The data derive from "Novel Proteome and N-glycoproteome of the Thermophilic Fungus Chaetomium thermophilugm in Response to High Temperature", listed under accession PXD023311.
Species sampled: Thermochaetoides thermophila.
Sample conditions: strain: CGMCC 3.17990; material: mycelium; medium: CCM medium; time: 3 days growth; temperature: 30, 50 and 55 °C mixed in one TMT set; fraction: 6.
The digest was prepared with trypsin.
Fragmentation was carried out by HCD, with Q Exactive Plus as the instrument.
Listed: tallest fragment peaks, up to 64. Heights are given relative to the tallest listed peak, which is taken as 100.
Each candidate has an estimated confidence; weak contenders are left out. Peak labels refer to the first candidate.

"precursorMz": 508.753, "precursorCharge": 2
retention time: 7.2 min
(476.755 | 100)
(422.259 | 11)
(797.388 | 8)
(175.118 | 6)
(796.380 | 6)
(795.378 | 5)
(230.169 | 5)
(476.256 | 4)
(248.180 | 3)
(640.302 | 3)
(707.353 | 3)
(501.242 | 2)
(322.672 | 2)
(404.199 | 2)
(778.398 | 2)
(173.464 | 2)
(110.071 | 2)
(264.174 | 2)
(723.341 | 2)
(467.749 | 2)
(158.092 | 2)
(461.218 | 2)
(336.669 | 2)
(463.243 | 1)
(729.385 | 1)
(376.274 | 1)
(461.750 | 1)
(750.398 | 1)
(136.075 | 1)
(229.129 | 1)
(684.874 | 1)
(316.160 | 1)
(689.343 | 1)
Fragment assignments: 175.118 y1 +R, 640.302 y6, 158.092 y1-NH3, 229.129 y2-NH3, 316.160 y3-NH3, 707.353 b5-CH4SO, 778.398 b6-CH4SO, 476.755 precursor-CH4SO(2+), 136.075 immonium Y, 230.169 tag ion
Likeliest peptide: [+229.1629]-M[+15.9949]YGSSAR (confidence 90%)
Molecular formula: C39[13C]4H70N11[15N]O14S | Share of listed intensity explained: 66% | Bonds covered: 2 of 6 | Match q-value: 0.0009 | Source protein: ZW10 C-terminal helical domain-containing protein (CTHT_0066190, G0SGF9) | Organism: Chaetomium thermophilum | Measured neutral mass: 1015.491 Da | Stretches of unproven order: Y2-A6